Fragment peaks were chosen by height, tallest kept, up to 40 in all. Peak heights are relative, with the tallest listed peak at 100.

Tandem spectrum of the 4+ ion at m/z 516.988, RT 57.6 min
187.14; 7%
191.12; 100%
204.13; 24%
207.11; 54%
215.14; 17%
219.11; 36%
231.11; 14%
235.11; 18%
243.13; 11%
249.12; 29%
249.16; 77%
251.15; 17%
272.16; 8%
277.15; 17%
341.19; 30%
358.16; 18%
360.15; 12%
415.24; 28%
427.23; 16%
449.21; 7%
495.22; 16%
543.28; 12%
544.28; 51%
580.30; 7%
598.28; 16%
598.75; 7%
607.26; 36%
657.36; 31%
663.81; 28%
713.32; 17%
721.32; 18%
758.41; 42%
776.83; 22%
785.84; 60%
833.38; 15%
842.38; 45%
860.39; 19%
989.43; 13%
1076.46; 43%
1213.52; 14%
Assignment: FAYLEDLHSEFDEQHGK, near certain
PTMs: none | Elemental formula: C93H129N23O31 | Intensity explained: 73% | Observed mass: 2063.923 Da | Order taken from the database: F1-A2, D12-Q14, G16-K17
Fragment ions:
m/z 204.13: y2+
m/z 341.19: y3+
m/z 713.32: y6+
m/z 860.39: y7+
m/z 989.43: y8+
m/z 495.22: y8++
m/z 1076.46: y9+
m/z 1213.52: y10+
m/z 607.26: y10++
m/z 663.81: y11++
m/z 721.32: y12++
m/z 785.84: y13++
m/z 842.38: y14++
m/z 219.11: b2+
m/z 598.75: y10-NH3++
m/z 776.83: y13-H2O++
m/z 833.38: y14-H2O++
m/z 191.12: a2+
m/z 207.11: internal AY-CO
m/z 215.14: internal LE-CO
m/z 235.11: internal AY
m/z 243.13: internal LE
m/z 249.16: internal YL-CO
m/z 251.15: internal LH
m/z 277.15: internal YL
m/z 358.16: internal LED

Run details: This one is from Homo sapiens. For these spectra the fragmentation method was HCD.